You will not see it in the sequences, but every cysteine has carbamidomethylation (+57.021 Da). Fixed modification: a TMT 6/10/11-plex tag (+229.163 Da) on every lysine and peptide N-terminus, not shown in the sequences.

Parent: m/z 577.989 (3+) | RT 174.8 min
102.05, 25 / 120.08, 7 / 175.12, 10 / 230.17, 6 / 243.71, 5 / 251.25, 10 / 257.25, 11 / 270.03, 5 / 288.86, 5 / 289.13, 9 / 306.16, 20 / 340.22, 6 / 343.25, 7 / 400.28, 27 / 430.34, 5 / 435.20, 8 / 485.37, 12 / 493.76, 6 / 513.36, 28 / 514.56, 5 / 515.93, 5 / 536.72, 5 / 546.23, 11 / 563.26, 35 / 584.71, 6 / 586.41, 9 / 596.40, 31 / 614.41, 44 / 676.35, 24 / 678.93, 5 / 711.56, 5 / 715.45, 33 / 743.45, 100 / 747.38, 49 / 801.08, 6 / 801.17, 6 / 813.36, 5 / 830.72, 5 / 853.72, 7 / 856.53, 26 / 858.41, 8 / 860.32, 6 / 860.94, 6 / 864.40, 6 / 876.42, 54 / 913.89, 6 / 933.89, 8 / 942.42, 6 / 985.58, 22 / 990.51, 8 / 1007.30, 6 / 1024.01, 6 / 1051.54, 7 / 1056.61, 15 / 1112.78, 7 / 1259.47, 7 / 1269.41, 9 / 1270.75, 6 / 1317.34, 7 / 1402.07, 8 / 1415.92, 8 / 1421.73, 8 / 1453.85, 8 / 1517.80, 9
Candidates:
  LGLTEIEAIQEMR [secure, 99%]
Modifications: only the fixed ones | Explained intensity: 70% | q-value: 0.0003 | Species: Mytilus galloprovincialis
Assignments: imm. E at 102.05, y1 at 175.12, tag ion at 230.17, y2-NH3 at 289.13, y2 at 306.16, b1 at 343.25, b2 at 400.28, y3 at 435.20, a3 at 485.37, b3 at 513.36, y4-NH3 at 546.23, y4 at 563.26, a4 at 586.41, b4-H2O at 596.40, b4 at 614.41, y5 at 676.35, a5 at 715.45, b5 at 743.45, y6 at 747.38, b6 at 856.53, y7-H2O at 858.41, y7 at 876.42, b7 at 985.58, b8 at 1056.61

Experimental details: This sample is of Mytilus galloprovincialis origin. Peptides were generated by digestion with trypsin. MS/MS acquired on LTQ Orbitrap Elite.